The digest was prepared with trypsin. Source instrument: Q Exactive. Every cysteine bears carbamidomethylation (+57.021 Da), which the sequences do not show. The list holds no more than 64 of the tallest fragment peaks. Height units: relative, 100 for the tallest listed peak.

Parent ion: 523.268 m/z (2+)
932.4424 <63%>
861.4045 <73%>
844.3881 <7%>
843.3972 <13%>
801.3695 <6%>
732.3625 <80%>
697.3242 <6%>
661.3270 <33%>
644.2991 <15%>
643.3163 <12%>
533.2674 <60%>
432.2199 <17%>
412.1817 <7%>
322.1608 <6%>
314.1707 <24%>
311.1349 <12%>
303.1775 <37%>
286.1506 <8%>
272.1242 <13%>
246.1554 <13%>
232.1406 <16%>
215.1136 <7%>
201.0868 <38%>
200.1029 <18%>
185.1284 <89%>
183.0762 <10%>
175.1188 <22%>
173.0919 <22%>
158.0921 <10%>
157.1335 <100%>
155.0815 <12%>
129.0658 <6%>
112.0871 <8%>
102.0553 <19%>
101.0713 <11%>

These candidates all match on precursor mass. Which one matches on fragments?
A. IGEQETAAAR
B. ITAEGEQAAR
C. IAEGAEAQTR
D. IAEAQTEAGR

D, IAEAQTEAGR. b and y ions matched to peaks: 3 for A, 3 for B, 6 for C and 11 for D.

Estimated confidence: high
Labelled peaks: 175.1188 = y1, 232.1406 = y2, 303.1775 = y3, 432.2199 = y4, 533.2674 = y5, 661.3270 = y6, 732.3625 = y7, 861.4045 = y8, 932.4424 = y9, 185.1284 = b2, 314.1707 = b3, 158.0921 = y1-NH3, 215.1136 = y2-NH3, 286.1506 = y3-NH3, 643.3163 = y6-H2O, 644.2991 = y6-NH3, 322.1608 = y6-H2O²⁺, 843.3972 = y8-H2O, 157.1335 = a2, 129.0658 = int AG, 173.0919 = int AE-CO, 183.0762 = int AE-H2O, 200.1029 = int AQ, 201.0868 = int AE, 272.1242 = int AEA, 101.0713 = imm. Q, 102.0553 = imm. E, 112.0871 = imm. R-NH3